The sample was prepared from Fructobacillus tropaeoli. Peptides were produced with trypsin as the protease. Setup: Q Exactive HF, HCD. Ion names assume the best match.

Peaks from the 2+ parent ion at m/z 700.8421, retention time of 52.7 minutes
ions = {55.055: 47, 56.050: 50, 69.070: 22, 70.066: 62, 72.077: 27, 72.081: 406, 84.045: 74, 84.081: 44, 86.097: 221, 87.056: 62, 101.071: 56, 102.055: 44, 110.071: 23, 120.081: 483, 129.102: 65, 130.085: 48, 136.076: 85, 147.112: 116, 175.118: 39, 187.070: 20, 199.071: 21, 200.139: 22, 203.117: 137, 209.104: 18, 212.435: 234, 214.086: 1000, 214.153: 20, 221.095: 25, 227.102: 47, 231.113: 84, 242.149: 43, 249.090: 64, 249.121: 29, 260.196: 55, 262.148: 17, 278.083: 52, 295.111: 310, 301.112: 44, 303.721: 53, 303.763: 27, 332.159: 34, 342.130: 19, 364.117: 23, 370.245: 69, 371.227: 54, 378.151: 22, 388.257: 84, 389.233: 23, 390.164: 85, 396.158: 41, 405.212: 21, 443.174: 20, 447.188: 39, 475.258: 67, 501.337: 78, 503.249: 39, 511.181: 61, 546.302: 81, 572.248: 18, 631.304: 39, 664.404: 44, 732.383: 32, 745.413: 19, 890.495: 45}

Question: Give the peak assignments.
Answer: y1+ 147.112 | y2+ 260.196 | y3+ 388.257 | y4+ 501.337 | y5+ 664.404 | y7+ 890.495 | b2+ 295.111 | b3+ 396.158 | b4+ 511.181 | y1-H2O+ 129.102 | y1-NH3+ 130.085 | y3-H2O+ 370.245 | y3-NH3+ 371.227 | b2-CH4SO+ 231.113 | b3-CH4SO+ 332.159 | b3-H2O+ 378.151 | b4-CH4SO+ 447.188 | internal DPE 342.130 | internal M(+15.99)TD 364.117 | internal PEY 390.164 | internal YIQ 405.212 | internal TDPE 443.174 | internal PEYI 503.249 | internal PEYIQ 631.304 | P immonium 70.066 | E-H2O immonium 84.045 | K-NH3 immonium 84.081 | L/I immonium 86.097 | Q immonium 101.071 | E immonium 102.055 | F immonium 120.081 | Y immonium 136.076

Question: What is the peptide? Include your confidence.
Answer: FM(+15.99)TDPEYIQIK
Confidence: 99%

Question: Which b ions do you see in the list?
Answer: b2, b3 and b4.